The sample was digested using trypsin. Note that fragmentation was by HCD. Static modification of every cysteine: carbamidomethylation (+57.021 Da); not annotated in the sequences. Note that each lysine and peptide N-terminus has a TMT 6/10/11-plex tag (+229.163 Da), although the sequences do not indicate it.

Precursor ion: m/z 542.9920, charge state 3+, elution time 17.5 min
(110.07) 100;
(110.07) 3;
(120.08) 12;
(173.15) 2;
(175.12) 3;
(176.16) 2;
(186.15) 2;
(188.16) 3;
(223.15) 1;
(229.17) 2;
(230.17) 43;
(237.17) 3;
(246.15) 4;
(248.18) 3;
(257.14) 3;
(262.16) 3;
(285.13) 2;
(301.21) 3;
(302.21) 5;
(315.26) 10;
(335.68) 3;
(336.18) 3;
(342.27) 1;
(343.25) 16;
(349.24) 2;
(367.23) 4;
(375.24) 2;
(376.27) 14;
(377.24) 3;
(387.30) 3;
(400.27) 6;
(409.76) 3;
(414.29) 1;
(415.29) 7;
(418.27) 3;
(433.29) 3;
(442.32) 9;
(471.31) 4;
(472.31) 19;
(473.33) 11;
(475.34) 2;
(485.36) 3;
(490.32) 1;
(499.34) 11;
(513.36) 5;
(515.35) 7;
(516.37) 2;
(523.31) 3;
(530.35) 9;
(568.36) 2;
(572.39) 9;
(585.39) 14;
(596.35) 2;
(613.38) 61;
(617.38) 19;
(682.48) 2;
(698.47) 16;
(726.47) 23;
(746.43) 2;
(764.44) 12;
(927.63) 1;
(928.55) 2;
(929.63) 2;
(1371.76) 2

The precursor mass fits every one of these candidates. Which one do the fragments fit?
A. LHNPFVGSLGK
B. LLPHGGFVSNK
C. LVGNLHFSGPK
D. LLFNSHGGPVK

The answer is C. Looking at matched b and y ions, we get 3 for A, 3 for B, 11 for C and 4 for D.

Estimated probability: 0.99
Peak labels: 110.07 immonium H, 120.08 immonium F, 230.17 whole tag, 237.17 y2^2+, 257.14 internal-HF-28, 285.13 internal-HF, 315.26 a1, 343.25 b1, 376.27 y1, 442.32 b2, 473.33 y2, 499.34 b3, 530.35 y3, 585.39 a4, 596.35 b4-17, 613.38 b4, 617.38 y4, 698.47 a5, 726.47 b5, 746.43 y5-18, 764.44 y5